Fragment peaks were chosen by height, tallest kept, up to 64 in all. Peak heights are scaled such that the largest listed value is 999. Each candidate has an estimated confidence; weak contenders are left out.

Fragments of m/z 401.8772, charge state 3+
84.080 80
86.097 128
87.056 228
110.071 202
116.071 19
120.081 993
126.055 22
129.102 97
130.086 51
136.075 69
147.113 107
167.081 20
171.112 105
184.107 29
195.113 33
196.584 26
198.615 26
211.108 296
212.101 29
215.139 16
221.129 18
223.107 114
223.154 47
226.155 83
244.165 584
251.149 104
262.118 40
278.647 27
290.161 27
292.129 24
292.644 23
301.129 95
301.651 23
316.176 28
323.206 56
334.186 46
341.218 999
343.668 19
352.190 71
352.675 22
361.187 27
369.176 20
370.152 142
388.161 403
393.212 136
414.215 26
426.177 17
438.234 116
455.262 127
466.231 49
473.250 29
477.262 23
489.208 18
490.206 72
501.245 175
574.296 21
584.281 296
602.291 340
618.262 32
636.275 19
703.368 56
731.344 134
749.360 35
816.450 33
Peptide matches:
1) SYHLTFNPPK [firm]
Mods: none
Monoisotopic mass: 1202.6084 Da
Mass error: +1.1 ppm
Matched intensity: 86%
Bonds covered: 8 of 9
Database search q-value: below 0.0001
Organism: Sordaria macrospora
Residues whose order the peaks leave open: S1-Y2
Fragment annotation: y_1 147.113, y_2 244.165, y_3 341.218, y_3^2 171.112, y_4 455.262, y_6 703.368, y_6^2 352.190, y_7 816.450, y_8^2 477.262, b_3 388.161, b_4 501.245, b_5 602.291, b_5^2 301.651, b_6 749.360, y_1-H2O 129.102, y_1-NH3 130.086, y_2-H2O 226.155, y_3-H2O 323.206, y_4-NH3 438.234, b_3-H2O 370.152, b_5-H2O 584.281, b_5-H2O^2 292.644, b_6-H2O 731.344, a_2 223.107, a_4 473.250, a_5 574.296, internal NP-CO 184.107, internal PP 195.113, internal NP 212.101, internal LT 215.139, internal HL-CO 223.154, internal HL 251.149, internal FN 262.118, internal YH 301.129, internal YHL 414.215, Imm-K-NH3 84.080, Imm-L/I 86.097, Imm-N 87.056, Imm-H 110.071, Imm-F 120.081, Imm-Y 136.075

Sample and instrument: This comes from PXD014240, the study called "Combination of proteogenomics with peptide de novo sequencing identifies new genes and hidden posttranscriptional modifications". Organism: Sordaria macrospora. The sample: strain: R19027 (wild type); genotype: wild type; genome: PRJNA391581; material: mycelium; time: 7 days; medium: BMM liquid medium; method: trypsin digestion, pH 8. Protein digestion was performed with trypsin.